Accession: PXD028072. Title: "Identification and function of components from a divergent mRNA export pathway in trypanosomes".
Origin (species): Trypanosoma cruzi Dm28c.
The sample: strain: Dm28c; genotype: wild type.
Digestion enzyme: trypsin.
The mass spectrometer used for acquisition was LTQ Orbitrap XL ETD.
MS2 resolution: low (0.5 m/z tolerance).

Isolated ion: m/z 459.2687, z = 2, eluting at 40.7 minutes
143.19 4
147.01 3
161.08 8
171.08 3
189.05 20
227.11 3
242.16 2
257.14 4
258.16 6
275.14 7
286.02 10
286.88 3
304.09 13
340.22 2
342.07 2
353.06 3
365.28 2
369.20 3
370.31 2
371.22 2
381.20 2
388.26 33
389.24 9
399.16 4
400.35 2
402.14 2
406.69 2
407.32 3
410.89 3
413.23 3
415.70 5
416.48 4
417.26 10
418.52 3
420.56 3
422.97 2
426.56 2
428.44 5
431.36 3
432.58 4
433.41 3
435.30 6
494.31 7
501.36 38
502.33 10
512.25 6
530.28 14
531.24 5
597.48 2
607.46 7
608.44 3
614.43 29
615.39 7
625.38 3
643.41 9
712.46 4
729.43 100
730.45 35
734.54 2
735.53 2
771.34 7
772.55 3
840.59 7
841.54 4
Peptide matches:
* STDLLLQK [99%]
PTMs: none
Mass error: -0.1 ppm
Bonds covered: 6 of 7
Source protein: Histone H3 (TCDM_14033, V5BEW0)
Location: 55-62
Organism: Trypanosoma cruzi
Stretches of unproven order: S1-T2
Interpreted peaks:
| m/z | ion |
|---|---|
| 147.01 | y(1) |
| 161.08 | a(2) |
| 171.08 | b(2)-H2O |
| 189.05 | b(2) |
| 257.14 | y(2)-H2O |
| 258.16 | y(2)-NH3 |
| 275.14 | y(2) |
| 286.02 | b(3)-H2O |
| 304.09 | b(3) |
| 371.22 | y(3)-NH3 |
| 388.26 | y(3) |
| 389.24 | y(3) iso1 |
| 399.16 | b(4)-H2O |
| 417.26 | b(4) |
| 501.36 | y(4) |
| 502.33 | y(4) iso1 |
| 512.25 | b(5)-H2O |
| 530.28 | b(5) |
| 531.24 | b(5) iso1 |
| 597.48 | y(5)-NH3 |
| 614.43 | y(5) |
| 625.38 | b(6)-H2O |
| 643.41 | b(6) |
| 712.46 | y(6)-NH3 |
| 729.43 | y(6) |
| 730.45 | y(6) iso1 |
| 771.34 | b(7) |